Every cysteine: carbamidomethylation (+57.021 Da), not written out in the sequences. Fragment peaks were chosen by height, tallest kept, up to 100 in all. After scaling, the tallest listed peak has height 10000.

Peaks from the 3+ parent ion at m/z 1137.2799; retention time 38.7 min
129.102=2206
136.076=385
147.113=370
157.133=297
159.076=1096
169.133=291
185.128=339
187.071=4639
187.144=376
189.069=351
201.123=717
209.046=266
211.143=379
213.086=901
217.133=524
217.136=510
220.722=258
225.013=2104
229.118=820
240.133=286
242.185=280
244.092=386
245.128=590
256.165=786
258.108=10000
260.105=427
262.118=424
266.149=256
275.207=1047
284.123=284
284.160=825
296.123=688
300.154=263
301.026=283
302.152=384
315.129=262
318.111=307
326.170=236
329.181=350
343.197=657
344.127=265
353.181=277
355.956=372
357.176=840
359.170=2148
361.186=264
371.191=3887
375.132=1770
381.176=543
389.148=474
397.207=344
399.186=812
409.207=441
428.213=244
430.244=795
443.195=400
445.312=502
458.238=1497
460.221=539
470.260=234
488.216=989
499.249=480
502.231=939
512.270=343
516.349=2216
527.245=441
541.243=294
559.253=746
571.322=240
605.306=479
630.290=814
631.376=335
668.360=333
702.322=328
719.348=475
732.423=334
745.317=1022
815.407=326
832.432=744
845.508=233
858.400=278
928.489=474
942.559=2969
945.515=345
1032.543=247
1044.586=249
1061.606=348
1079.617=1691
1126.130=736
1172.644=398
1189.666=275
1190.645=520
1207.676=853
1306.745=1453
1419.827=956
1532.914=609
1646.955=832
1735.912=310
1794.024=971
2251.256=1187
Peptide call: DAALMGADISTIPFNVFNLLVQHPLTDAGIKK [99%]
Mods: none
Monoisotopic mass: 3408.8115 Da
Precursor error: +1.9 ppm
Cleavages seen: 24 of 31
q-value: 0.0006
Neutral mass: 3408.818 Da
Order taken from the database: D1-A2, S10-I12, P13-V16, G29-I30
Identified fragments:
y1-H2O+	129.102
y1+	147.113
int(AL-CO)	157.133
a2+	159.076
int(AL)	185.128
b2+	187.071
int(MG)	189.069
int(IS)	201.123
int(IP)	211.143
int(PF-CO)	217.133
int(DI)	229.118
int(IK)	242.185
int(GAD)	244.092
int(PF)	245.128
int(AAL)	256.165
b3+	258.108
int(MGA)	260.105
int(FN)	262.118
y2+	275.207
int(ADI)	300.154
int(LMG)	302.152
a4+	343.197
b4-H2O+	353.181
int(GADI)	357.176
int(PFN)	359.170
int(FNV)	361.186
b4+	371.191
int(MGAD)	375.132
y4+	445.312
int(PFNV)	458.238
b5+	502.231
y5+	516.349
b6-H2O+	541.243
b6+	559.253
int(PFNVF)	605.306
b7+	630.290
y6+	631.376
int(PFNVFN)	719.348
y7+	732.423
b8+	745.317
y8+	845.508
b9+	858.400
y9+	942.559
y10-H2O+	1061.606
y10+	1079.617
y20++	1126.130
y11-H2O+	1189.666
y11-NH3+	1190.645
y11+	1207.676
y12+	1306.745
y13+	1419.827
y14+	1532.914
y15+	1646.955
y16+	1794.024
y20+	2251.256

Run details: The study's record names Candidatus Kuenenia stuttgartensis and Candidatus Brocadia sapporoensis. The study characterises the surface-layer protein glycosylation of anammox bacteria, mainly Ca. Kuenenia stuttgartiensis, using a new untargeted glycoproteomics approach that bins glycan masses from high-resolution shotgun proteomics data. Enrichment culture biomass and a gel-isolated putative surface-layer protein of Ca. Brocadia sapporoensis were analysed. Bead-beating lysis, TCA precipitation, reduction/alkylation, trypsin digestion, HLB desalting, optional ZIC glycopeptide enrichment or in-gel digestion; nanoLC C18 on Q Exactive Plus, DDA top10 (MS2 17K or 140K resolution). Recorded for this sample: material: enrichment culture biomass. The proteins had been digested by trypsin. Acquired with HCD fragmentation.